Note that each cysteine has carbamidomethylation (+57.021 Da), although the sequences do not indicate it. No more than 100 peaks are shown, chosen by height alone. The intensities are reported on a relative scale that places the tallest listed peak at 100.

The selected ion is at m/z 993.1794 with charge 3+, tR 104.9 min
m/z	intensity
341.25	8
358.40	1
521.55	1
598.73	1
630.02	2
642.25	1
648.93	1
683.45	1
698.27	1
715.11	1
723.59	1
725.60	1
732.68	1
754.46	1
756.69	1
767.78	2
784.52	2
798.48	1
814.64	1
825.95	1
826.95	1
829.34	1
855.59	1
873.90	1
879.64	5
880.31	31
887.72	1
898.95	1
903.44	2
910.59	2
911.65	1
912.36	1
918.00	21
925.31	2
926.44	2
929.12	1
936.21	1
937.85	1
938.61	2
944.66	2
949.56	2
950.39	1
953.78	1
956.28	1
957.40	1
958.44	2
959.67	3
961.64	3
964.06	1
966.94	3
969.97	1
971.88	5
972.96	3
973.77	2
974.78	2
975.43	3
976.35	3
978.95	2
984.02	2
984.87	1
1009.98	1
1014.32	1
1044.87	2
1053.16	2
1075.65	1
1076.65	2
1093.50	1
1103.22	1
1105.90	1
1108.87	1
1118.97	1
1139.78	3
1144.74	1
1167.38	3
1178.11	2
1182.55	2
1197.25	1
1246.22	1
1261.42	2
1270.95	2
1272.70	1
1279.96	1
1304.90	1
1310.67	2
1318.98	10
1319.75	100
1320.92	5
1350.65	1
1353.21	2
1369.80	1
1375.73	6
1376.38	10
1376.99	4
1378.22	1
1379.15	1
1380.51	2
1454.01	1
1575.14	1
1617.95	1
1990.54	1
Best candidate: NIIPFDQMTIDDLNEIFPETKLDKK (confidence 0.90)
Bonds covered: 6 of 24
Neutral mass: 2976.516 Da
Peak labels: b3+ at 341.25, b15++ at 880.31, y8+ at 958.44, y19++ at 1139.78, y21++ at 1270.95, y22++ at 1318.98, y23++ at 1375.73

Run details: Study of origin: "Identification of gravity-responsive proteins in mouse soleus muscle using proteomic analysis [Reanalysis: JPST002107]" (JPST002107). organism=Mus musculus. Sample details: strain: C57BL/6J; material: soleus muscle; treatment: hypergravity. The protease here was trypsin. What were the spectra measured on? LTQ Orbitrap Elite. Fragment tolerance: 0.5 m/z.